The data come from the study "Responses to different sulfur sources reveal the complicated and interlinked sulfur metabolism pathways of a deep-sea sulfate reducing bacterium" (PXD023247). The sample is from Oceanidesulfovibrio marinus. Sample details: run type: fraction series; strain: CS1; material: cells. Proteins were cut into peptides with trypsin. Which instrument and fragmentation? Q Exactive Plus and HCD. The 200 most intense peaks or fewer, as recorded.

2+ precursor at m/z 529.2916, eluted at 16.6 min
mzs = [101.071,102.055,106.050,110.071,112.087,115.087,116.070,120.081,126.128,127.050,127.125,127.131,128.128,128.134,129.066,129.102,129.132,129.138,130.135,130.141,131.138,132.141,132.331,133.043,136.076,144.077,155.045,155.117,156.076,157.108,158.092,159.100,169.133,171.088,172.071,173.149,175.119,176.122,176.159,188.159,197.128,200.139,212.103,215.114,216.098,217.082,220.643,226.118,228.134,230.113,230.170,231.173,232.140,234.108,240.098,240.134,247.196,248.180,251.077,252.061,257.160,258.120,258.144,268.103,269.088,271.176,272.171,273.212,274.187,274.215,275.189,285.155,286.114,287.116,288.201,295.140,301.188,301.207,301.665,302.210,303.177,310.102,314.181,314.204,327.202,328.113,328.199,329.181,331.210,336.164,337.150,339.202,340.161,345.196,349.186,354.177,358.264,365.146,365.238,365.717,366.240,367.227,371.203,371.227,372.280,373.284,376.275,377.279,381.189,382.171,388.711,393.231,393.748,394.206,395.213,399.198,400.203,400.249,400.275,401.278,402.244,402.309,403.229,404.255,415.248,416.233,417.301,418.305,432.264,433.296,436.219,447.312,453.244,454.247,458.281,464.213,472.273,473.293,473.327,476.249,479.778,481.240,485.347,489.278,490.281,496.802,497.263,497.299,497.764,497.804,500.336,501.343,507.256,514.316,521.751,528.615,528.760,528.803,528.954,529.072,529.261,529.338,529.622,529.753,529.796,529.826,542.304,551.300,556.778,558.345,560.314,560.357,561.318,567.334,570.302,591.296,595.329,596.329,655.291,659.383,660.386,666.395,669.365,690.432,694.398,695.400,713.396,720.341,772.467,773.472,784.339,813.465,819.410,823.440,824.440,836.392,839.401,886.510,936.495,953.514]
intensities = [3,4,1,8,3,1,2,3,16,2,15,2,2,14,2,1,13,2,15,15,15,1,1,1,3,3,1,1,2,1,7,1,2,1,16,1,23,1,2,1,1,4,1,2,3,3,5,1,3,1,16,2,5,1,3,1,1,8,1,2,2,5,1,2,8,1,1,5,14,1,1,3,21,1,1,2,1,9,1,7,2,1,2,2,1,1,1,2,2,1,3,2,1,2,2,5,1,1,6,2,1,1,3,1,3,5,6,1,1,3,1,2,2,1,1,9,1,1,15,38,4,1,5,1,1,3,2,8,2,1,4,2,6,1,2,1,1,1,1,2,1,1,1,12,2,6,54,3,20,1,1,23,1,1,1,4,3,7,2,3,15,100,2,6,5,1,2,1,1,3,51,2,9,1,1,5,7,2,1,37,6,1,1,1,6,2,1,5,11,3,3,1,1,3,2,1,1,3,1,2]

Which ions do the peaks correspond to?
112.09 = imm(R-NH3), 126.13 = reporter ion, 127.13 = reporter ion, 127.13 = reporter ion, 128.13 = reporter ion, 128.13 = reporter ion, 129.13 = reporter ion, 129.14 = reporter ion, 130.14 = reporter ion, 130.14 = reporter ion, 131.14 = reporter ion, 132.14 = reporter ion isotope, 144.08 = a2, 155.05 = b2-NH3, 157.11 = y1-H2O, 158.09 = y1-NH3, 172.07 = b2, 175.12 = y1, 176.12 = y1 isotope, 212.10 = int. ASA-H2O, 215.11 = y2-NH3, 228.13 = int. AVG, 230.11 = int. ASA, 232.14 = y2, 240.13 = int. VAS-H2O, 258.12 = a3, 258.14 = int. VAS, 268.10 = b3-H2O, 269.09 = b3-NH3, 285.16 = int. GNL, 286.11 = b3, 287.12 = b3 isotope, 314.18 = y3-NH3, 327.20 = int. NLV, 329.18 = int. VASA, 331.21 = y3, 371.20 = a4, 371.23 = int. LVAS, 381.19 = b4-H2O, 382.17 = b4-NH3, 399.20 = b4, 400.20 = b4 isotope, 402.24 = y4, 472.27 = y10^2+, 481.24 = b5-NH3, 489.28 = y5, 490.28 = y5 isotope, 542.30 = y6-H2O, 560.31 = y6, 561.32 = y6 isotope, 659.38 = y7, 660.39 = y7 isotope, 772.47 = y8, 773.47 = y8 isotope, 886.51 = y9

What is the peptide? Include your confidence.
{"NGNLVASAVGR": "almost certain, 99%"}

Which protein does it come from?
Sporulation related domain-containing protein (E8L03_08030, A0ABX6NE49), residues 331 to 341; the same sequence is also encoded elsewhere (other genes: 1).

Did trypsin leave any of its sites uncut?
No, none.